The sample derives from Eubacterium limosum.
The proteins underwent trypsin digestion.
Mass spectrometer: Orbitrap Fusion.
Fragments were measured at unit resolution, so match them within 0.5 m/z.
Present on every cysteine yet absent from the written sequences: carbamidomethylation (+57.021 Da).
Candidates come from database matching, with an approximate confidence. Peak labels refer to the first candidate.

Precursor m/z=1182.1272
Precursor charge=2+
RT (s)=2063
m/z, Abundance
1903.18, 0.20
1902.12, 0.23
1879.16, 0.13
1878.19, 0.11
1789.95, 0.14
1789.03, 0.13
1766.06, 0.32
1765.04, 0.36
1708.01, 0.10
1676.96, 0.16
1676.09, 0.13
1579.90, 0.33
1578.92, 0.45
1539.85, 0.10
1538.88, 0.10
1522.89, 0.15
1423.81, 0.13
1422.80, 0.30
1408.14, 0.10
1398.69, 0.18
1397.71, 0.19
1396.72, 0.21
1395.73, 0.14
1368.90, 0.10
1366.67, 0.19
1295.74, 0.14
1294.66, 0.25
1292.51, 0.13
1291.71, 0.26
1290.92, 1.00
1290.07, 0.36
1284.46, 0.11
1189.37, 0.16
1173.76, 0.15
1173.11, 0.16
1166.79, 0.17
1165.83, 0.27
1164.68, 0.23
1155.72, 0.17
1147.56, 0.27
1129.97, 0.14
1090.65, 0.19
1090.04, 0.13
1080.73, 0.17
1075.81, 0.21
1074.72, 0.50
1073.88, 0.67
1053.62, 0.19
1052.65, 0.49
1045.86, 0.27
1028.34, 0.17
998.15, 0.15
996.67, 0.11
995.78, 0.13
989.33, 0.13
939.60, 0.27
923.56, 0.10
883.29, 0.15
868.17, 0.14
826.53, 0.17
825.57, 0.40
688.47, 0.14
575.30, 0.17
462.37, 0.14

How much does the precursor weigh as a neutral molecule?
First m/z − 1.00728, then × 2: 2362.240 Da.

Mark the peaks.
| m/z | ion |
|---|---|
| 462.37 | y_4 |
| 575.30 | y_5 +I |
| 688.47 | y_6 +I |
| 825.57 | y_7 +H |
| 995.78 | y_9 +GL |
| 1052.65 | y_10 +G |
| 1165.83 | y_11 +L |
| 1422.80 | y_13 +QE |
| 1578.92 | y_15 +GV |
| 1708.01 | y_16 +E |
| 1765.04 | y_17 +G |
| 883.29 | y_17(2+) |
| 1878.19 | y_18 +L |
| 939.60 | y_18(2+) |
| 989.33 | y_19(2+) +V |
| 1045.86 | y_20(2+) +I |
| 1368.90 | b_14 |
| 1538.88 | b_16 +GL |
| 1789.03 | b_18 +HI |
| 1902.12 | b_19 +I |
| 923.56 | b_10-H2O |
| 1294.66 | y_12 or b_13-NH3 |
| 1173.11 | prec-H2O(2+) |
| 826.53 | y_7 isotope |
| 1053.62 | y_10 isotope |
| 1166.79 | y_11 isotope |
| 1423.81 | y_13 isotope |
| 1539.85 | b_16 isotope |
| 1579.90 | y_15 isotope |
| 1766.06 | y_17 isotope |
| 1789.95 | b_18 isotope |
| 1879.16 | y_18 isotope |
| 1903.18 | b_19 isotope |

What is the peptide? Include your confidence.
GTDIVLGEGVQELGGLHIIGTER
Probability correct: 0.99

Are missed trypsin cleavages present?
Zero missed sites.

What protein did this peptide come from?
Protein translocase subunit SecA (secA, A0ABT5UN56), residues 505 to 527.

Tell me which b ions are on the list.
b14, b16, b18 and b19.